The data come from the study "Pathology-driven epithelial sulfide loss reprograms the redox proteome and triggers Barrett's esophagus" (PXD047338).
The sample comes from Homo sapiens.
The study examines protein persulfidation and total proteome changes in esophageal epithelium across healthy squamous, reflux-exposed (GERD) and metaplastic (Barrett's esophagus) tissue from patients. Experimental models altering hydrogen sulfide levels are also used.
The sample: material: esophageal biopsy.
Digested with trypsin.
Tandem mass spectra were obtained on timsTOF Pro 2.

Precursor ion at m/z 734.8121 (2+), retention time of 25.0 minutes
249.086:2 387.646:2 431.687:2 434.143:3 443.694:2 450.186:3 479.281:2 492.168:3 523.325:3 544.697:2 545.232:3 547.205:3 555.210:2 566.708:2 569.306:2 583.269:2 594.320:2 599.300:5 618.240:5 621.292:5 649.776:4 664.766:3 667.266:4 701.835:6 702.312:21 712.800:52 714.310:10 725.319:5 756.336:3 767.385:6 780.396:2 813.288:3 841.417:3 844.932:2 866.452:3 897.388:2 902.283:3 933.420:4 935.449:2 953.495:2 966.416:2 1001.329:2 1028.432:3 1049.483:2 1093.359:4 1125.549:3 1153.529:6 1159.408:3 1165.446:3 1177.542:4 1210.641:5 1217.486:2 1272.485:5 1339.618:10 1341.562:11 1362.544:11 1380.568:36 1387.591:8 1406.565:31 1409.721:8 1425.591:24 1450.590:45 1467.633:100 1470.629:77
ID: TM(ox)QDSVEDFKTK + an aluminium ion in place of three protons (+23.958 Da) (site open)
Assignment confidence: uncertain
Precursor neutral mass: 1467.610 Da
Assigned peaks: 523.33 -> y4+; 767.39 -> y6+; 866.45 -> y7+; 953.50 -> y8+; 249.09 -> b2+; 1093.36 -> b9+